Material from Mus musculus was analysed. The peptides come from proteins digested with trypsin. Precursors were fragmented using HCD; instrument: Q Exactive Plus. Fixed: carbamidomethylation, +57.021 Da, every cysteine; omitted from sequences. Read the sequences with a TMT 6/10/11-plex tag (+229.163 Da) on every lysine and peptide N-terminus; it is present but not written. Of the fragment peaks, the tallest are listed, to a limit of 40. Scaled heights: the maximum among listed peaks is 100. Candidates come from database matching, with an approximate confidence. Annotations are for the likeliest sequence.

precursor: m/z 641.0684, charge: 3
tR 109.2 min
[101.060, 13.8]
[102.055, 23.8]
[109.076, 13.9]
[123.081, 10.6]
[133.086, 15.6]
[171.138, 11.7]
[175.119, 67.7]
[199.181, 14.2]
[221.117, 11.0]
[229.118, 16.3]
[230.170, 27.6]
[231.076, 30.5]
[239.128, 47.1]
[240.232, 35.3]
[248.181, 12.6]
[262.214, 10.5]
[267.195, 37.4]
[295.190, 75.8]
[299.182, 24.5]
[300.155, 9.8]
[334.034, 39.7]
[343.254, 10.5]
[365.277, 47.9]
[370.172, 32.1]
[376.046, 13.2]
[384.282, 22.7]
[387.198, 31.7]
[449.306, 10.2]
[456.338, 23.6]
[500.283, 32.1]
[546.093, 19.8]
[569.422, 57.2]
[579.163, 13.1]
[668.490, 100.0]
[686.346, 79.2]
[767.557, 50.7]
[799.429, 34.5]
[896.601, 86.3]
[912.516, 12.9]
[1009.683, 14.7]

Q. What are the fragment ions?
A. 175.119 [y1 +R] | 387.198 [y3 +PD] | 500.283 [y4 +I] | 686.346 [y6 +GE] | 799.429 [y7 +L] | 912.516 [y8 +L] | 343.254 [b1 +L] | 456.338 [b2 +L] | 569.422 [b3 +I] | 668.490 [b4 +V] | 767.557 [b5 +V] | 896.601 [b6 +E] | 1009.683 [b7 +L] | 370.172 [y3-17] | 229.118 [internal-VE] | 300.155 [internal-LGE] | 102.055 [imm. E] | 230.170 [cleaved tag]

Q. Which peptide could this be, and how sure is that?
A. LLIVVELLLGEIPDR 99%

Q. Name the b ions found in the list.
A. b1, b2, b3, b4, b5, b6 and b7.

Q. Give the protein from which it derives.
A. 26S proteasome non-ATPase regulatory subunit 3 (Psmd3, P14685), residues 327 to 341.